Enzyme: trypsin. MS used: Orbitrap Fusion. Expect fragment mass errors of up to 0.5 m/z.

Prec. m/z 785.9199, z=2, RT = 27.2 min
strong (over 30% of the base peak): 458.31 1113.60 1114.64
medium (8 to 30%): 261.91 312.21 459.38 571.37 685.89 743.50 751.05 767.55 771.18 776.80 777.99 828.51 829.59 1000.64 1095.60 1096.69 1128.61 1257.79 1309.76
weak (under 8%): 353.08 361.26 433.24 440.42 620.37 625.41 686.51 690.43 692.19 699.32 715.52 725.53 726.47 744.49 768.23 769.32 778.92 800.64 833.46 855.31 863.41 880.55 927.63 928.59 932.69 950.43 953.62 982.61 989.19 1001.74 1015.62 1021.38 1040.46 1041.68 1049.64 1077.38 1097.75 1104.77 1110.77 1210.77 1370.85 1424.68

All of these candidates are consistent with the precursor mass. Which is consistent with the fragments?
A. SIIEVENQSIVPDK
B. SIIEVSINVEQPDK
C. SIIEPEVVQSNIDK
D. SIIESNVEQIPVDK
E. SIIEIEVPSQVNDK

It's D: SIIESNVEQIPVDK. Matched b and y ions per candidate: 11 for A, 9 for B, 8 for C, 18 for D and 10 for E.

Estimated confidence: 99%
Annotated peaks: [(361.26, "y3+"), (458.31, "y4+"), (459.38, "y4+ 13C"), (571.37, "y5+"), (685.89, "y12++"), (699.32, "y6+"), (715.52, "a7+"), (725.53, "b7-H2O+"), (743.50, "b7+"), (744.49, "b7+ 13C"), (776.80, "parent-H2O++"), (828.51, "y7+"), (829.59, "y7+ 13C"), (927.63, "y8+"), (982.61, "b9-H2O+"), (1000.64, "b9+"), (1001.74, "b9+ 13C"), (1041.68, "y9+"), (1095.60, "b10-H2O+"), (1096.69, "b10-NH3+"), (1097.75, "b10-NH3+ 13C"), (1110.77, "y10-H2O+"), (1113.60, "b10+"), (1114.64, "b10+ 13C"), (1128.61, "y10+"), (1210.77, "b11+"), (1257.79, "y11+"), (1309.76, "b12+"), (1370.85, "y12+"), (1424.68, "b13+")]